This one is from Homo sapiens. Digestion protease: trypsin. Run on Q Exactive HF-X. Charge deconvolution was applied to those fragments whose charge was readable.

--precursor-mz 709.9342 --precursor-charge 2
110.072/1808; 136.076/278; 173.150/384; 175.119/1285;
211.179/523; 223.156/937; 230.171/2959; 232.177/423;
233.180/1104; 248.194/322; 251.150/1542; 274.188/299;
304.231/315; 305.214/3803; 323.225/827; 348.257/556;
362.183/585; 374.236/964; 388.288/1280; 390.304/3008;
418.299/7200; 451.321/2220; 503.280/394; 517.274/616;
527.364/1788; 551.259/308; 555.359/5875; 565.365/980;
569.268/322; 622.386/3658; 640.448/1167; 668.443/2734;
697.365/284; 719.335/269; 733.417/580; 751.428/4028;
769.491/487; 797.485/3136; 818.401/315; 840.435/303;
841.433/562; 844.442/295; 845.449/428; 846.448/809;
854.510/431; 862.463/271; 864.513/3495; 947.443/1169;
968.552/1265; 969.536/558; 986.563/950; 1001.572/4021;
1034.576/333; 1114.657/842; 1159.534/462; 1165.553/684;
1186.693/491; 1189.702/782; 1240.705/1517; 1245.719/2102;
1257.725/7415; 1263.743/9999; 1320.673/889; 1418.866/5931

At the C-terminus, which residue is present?
Lysine (K)

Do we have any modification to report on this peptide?
Affirmative: a TMTpro tag on the N-terminus and a TMTpro tag on K7.

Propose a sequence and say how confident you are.
1. [TMTpro]-LHLEGNK[TMTpro] [0.99]

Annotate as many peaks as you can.
| m/z | ion |
|---|---|
| 110.072 | H immonium |
| 223.156 | internal HL-CO |
| 251.150 | internal HL |
| 305.214 | intact tag |
| 390.304 | a1 |
| 418.299 | b1 |
| 451.321 | y1 |
| 527.364 | a2 |
| 555.359 | b2 |
| 565.365 | y2 |
| 622.386 | y3 |
| 640.448 | a3 |
| 668.443 | b3 |
| 733.417 | y4-H2O |
| 751.428 | y4 |
| 769.491 | a4 |
| 797.485 | b4 |
| 854.510 | b5 |
| 864.513 | y5 |
| 968.552 | b6 |
| 1001.572 | y6 |
| 1418.866 | parent |

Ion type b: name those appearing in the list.
b1, b2, b3, b4, b5 and b6.

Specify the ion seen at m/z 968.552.
The peak at m/z 968.552 is b6: the first 6 residues (LHLEGN), charge 1+.

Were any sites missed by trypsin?
No missed cleavages.